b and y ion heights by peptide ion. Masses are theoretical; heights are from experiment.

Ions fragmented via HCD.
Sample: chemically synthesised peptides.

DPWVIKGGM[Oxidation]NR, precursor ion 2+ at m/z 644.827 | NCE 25
picco 213.087: 1 b(2)
picco 399.166: 8 b(3)
picco 445.747: 1 y(8)^2
picco 493.219: 1 y(4)
picco 498.235: 9 b(4)
picco 538.787: 9 y(9)^2
picco 550.240: 12 y(5)
picco 587.313: 100 y(10)^2
picco 611.319: 5 b(5)
picco 678.335: 8 y(6)
picco 791.419: 10 y(7)
picco 890.488: 3 y(8)

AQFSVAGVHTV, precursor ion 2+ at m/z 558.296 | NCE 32
picco 110.071: 11 immonium H
picco 200.103: 100 b(2)
picco 219.134: 4 y(2)
picco 347.171: 11 b(3)
picco 356.193: 53 y(3)
picco 434.203: 2 b(4)
picco 455.261: 4 y(4)
picco 512.283: 19 y(5)
picco 583.320: 37 y(6)
picco 682.388: 15 y(7)
picco 769.420: 31 y(8)
picco 916.489: 46 y(9)

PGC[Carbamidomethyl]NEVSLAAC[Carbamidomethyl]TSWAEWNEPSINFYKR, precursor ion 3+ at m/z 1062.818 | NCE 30
picco 155.081: 3 b(2)
picco 175.119: 16 y(1)
picco 303.214: 3 y(2)
picco 315.112: 16 b(3)
picco 429.155: 8 b(4)
picco 466.277: 9 y(3)
picco 512.782: 25 y(8)^2
picco 558.198: 25 b(5)
picco 613.346: 9 y(4)
picco 634.325: 4 y(10)^2
picco 657.266: 34 b(6)
picco 727.389: 25 y(5)
picco 744.298: 10 b(7)
picco 827.405: 7 y(13)^2
picco 840.473: 2 y(6)
picco 857.382: 13 b(8)
picco 927.505: 9 y(7)
picco 928.419: 18 b(9)
picco 963.960: 3 y(15)^2
picco 999.456: 17 b(10)
picco 1014.484: 8 y(16)^2
picco 1024.557: 100 y(8)
picco 1094.500: 8 y(17)^2
picco 1130.018: 10 y(18)^2
picco 1153.600: 25 y(9)
picco 1165.537: 12 y(19)^2
picco 1265.595: 19 y(21)^2
picco 1267.643: 32 y(10)
picco 1315.129: 11 y(22)^2
picco 1347.567: 7 b(13)
picco 1436.672: 6 y(24)^2
picco 1453.722: 20 y(11)
picco 1582.765: 12 y(12)
picco 1653.802: 4 y(13)

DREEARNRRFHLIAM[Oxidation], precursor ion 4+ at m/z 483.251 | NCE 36
picco 166.053: 100 y(1)
picco 237.090: 44 y(2)
picco 272.135: 4 b(2)
picco 379.183: 3 b(6)^2
picco 395.206: 6 b(9)^3
picco 401.178: 7 b(3)
picco 436.204: 4 b(7)^2
picco 444.229: 4 b(10)^3
picco 452.247: 12 y(7)^2
picco 467.595: 35 y(11)^3
picco 489.915: 53 b(11)^3
picco 510.609: 3 y(12)^3
picco 514.255: 7 b(8)^2
picco 527.610: 85 b(12)^3
picco 530.221: 50 b(4)
picco 553.623: 6 y(13)^3
picco 565.305: 90 b(13)^3
picco 588.984: 91 b(14)^3
picco 734.369: 3 b(11)^2

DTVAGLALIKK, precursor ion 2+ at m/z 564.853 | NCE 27
picco 147.113: 8 y(1)
picco 217.082: 29 b(2)
picco 275.208: 12 y(2)
picco 316.150: 26 b(3)
picco 371.763: 3 y(7)^2
picco 387.187: 13 b(4)
picco 388.292: 6 y(3)
picco 407.281: 10 y(8)^2
picco 444.209: 5 b(5)
picco 456.816: 34 y(9)^2
picco 501.376: 5 y(4)
picco 507.340: 11 y(10)^2
picco 557.293: 4 b(6)
picco 572.413: 15 y(5)
picco 628.330: 4 b(7)
picco 685.497: 8 y(6)
picco 741.414: 6 b(8)
picco 742.519: 79 y(7)
picco 813.556: 100 y(8)
picco 854.498: 3 b(9)
picco 912.624: 27 y(9)

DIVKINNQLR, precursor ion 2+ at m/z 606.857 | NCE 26
picco 175.119: 8 y(1)
picco 229.118: 52 b(2)
picco 288.203: 4 y(2)
picco 328.187: 21 b(3)
picco 416.262: 3 y(3)
picco 443.267: 70 y(7)^2
picco 456.282: 8 b(4)
picco 492.801: 100 y(8)^2
picco 530.305: 9 y(4)
picco 549.343: 26 y(9)^2
picco 569.366: 25 b(5)
picco 644.347: 70 y(5)
picco 683.409: 4 b(6)
picco 757.432: 98 y(6)
picco 885.526: 63 y(7)
picco 925.510: 1 b(8)
picco 984.595: 23 y(8)
picco 1038.594: 2 b(9)

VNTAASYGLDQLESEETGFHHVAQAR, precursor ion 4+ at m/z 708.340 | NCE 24
picco 175.119: 6 y(1)
picco 214.119: 25 b(2)
picco 315.166: 7 b(3)
picco 409.723: 4 y(7)^2
picco 445.252: 5 y(4)
picco 457.241: 7 b(5)
picco 511.768: 7 y(9)^2
picco 562.291: 8 y(10)^2
picco 570.945: 7 y(15)^3
picco 626.813: 14 y(11)^2
picco 651.973: 5 y(17)^3
picco 689.668: 4 y(18)^3
picco 691.334: 12 y(12)^2
picco 707.336: 3 b(7)
picco 708.675: 25 y(19)^3
picco 734.850: 77 y(13)^2
picco 763.029: 25 y(20)^3
picco 792.040: 27 y(21)^3
picco 799.371: 100 y(14)^2
picco 815.719: 23 y(22)^3
picco 818.438: 6 y(7)
picco 839.398: 12 y(23)^3
picco 855.913: 53 y(15)^2
picco 873.081: 10 y(24)^3
picco 877.441: 4 b(9)
picco 911.095: 4 y(25)^3
picco 919.943: 18 y(16)^2
picco 977.456: 44 y(17)^2
picco 1033.998: 8 y(18)^2
picco 1062.509: 32 y(19)^2
picco 1120.527: 7 b(11)
picco 1123.576: 2 y(10)
picco 1144.041: 10 y(20)^2
picco 1187.557: 7 y(21)^2
picco 1223.075: 5 y(22)^2

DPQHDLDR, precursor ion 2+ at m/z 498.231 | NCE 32
picco 175.119: 26 y(1)
picco 213.087: 7 b(2)
picco 290.146: 4 y(2)
picco 328.162: 20 y(5)^2
picco 341.146: 5 b(3)
picco 392.191: 6 y(6)^2
picco 403.230: 20 y(3)
picco 440.717: 100 y(7)^2
picco 478.204: 6 b(4)
picco 518.257: 33 y(4)
picco 593.231: 3 b(5)
picco 655.316: 73 y(5)
picco 706.315: 4 b(6)
picco 783.374: 17 y(6)
picco 821.342: 2 b(7)

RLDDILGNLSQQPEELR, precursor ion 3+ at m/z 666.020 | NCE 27
picco 175.119: 5 y(1)
picco 288.203: 7 y(2)
picco 322.174: 23 y(5)^2
picco 363.711: 6 b(6)^2
picco 392.222: 1 b(7)^2
picco 417.246: 5 y(3)
picco 449.243: 13 b(8)^2
picco 450.233: 5 y(7)^2
picco 493.749: 3 y(8)^2
picco 500.246: 7 b(4)
picco 505.785: 23 b(9)^2
picco 546.288: 3 y(4)
picco 549.301: 9 b(10)^2
picco 550.291: 5 y(9)^2
picco 613.330: 28 b(5)
picco 643.341: 100 y(5)
picco 677.360: 13 b(12)^2
picco 726.414: 28 b(6)
picco 771.400: 32 y(6)
picco 783.436: 15 b(7)
picco 897.479: 60 b(8)
picco 899.458: 32 y(7)
picco 986.490: 42 y(8)
picco 1010.563: 21 b(9)
picco 1097.595: 13 b(10)
picco 1099.574: 5 y(9)
picco 1225.654: 6 b(11)
picco 1353.712: 6 b(12)